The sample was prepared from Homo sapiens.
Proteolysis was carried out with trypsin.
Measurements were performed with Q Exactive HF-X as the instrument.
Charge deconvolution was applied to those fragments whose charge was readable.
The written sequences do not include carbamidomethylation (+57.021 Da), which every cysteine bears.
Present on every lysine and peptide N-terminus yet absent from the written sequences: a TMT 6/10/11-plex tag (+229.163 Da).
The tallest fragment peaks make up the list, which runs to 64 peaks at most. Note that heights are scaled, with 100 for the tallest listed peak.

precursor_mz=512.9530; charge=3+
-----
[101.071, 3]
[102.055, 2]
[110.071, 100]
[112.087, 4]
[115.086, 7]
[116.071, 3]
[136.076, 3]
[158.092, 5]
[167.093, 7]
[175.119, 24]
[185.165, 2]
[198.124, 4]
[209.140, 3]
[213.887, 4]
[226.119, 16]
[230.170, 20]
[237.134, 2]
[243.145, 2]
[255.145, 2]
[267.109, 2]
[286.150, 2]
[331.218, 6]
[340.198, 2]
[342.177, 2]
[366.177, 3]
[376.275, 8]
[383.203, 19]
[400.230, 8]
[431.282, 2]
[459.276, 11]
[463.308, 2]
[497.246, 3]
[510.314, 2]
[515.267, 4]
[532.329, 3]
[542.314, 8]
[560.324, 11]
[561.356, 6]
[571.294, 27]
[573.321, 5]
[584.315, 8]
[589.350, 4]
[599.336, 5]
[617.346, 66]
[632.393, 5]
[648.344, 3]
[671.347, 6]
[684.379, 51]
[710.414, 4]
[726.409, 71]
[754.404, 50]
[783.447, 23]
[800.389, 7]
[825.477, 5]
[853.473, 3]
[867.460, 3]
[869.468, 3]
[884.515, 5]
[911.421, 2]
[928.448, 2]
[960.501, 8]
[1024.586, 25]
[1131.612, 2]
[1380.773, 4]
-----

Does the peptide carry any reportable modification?
No.

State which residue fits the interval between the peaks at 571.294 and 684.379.
Gap 113.085: leucine or isoleucine (L/I), residue mass 113.084.

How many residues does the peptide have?
12 residues in total.

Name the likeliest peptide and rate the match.
1) TQTGHVLGNPQR (prob. 99%)

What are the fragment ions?
| m/z | ion |
|---|---|
| 101.07 | imm(Q) |
| 110.07 | imm(H) |
| 112.09 | imm(R-NH3) |
| 158.09 | y1-NH3 |
| 175.12 | y1 |
| 198.12 | int(PQ-CO) |
| 209.14 | int(HV-CO) |
| 226.12 | int(PQ) |
| 230.17 | intact tag |
| 237.13 | int(HV) |
| 286.15 | y5++ |
| 331.22 | b1 |
| 383.20 | y3-NH3 |
| 400.23 | y3 |
| 431.28 | a2 |
| 459.28 | b2 |
| 497.25 | y4-NH3 |
| 532.33 | a3 |
| 542.31 | b3-H2O |
| 560.32 | b3 |
| 571.29 | y5 |
| 589.35 | a4 |
| 599.34 | b4-H2O |
| 617.35 | b4 |
| 684.38 | y6 |
| 726.41 | a5 |
| 754.40 | b5 |
| 783.45 | y7 |
| 825.48 | a6 |
| 853.47 | b6 |
| 960.50 | y9-NH3 |

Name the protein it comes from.
E3 ubiquitin-protein ligase RNF213 (RNF213, Q63HN8), residues 4553 to 4564.

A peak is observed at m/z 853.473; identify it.
m/z 853.473 = b6; the first 6 residues (TQTGHV), charge 1+.